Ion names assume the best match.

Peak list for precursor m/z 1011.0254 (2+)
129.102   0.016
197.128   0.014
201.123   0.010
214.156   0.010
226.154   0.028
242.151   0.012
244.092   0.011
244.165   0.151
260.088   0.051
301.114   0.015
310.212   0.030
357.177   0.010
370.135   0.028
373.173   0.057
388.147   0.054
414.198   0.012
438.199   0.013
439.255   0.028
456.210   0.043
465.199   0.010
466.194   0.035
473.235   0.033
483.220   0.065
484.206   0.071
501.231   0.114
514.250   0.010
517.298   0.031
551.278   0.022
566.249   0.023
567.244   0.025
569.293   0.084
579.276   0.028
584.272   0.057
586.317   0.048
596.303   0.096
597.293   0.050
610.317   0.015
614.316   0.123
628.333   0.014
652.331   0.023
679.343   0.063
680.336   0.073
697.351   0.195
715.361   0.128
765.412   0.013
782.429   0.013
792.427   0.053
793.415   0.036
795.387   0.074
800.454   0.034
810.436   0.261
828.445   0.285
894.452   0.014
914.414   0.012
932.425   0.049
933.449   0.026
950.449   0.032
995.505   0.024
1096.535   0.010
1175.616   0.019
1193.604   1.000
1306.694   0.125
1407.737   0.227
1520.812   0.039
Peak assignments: 244.165 y2; 517.298 y5; 795.387 y7; 894.452 y8; 995.505 y9; 1193.604 y11; 1306.694 y12; 1407.737 y13; 1520.812 y14; 201.123 b2; 373.173 b4; 501.231 b5; 614.316 b6; 715.361 b7; 828.445 b8; 129.102 y1-H2O; 226.154 y2-H2O; 483.220 b5-H2O; 484.206 b5-NH3; 596.303 b6-H2O; 597.293 b6-NH3; 697.351 b7-H2O; 810.436 b8-H2O; 473.235 a5; 586.317 a6; 800.454 a8; 197.128 int VP; 214.156 int QI-CO; 242.151 int QI; 244.092 int DQ; 260.088 int SGD; 301.114 int GDQ; 357.177 int DQI; 388.147 int SGDQ; 414.198 int GDQI; 465.199 int VDYS; 514.250 int PTTVD
Possible identities: {"LSGDQITLPTTVDYSSVPK": "confident"}
Monoisotopic mass: 2020.0365 Da
Precursor mass error: -0.1 ppm
Matched intensity: 80%
Cleavages seen: 11 of 18
Protein match: Receptor-binding cancer antigen expressed on SiSo cells (EBAG9, O00559)
Position in protein: 35-53
Protein's organism: Homo sapiens
Precursor neutral mass: 2020.036 Da
Residues the ladder does not order: L1-S2, G3-D4, P9-T10, D13-Y14, S15-V17, P18-K19

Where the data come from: The sample was taken from Homo sapiens. The proteins were cleaved with trypsin. Fragmented by HCD.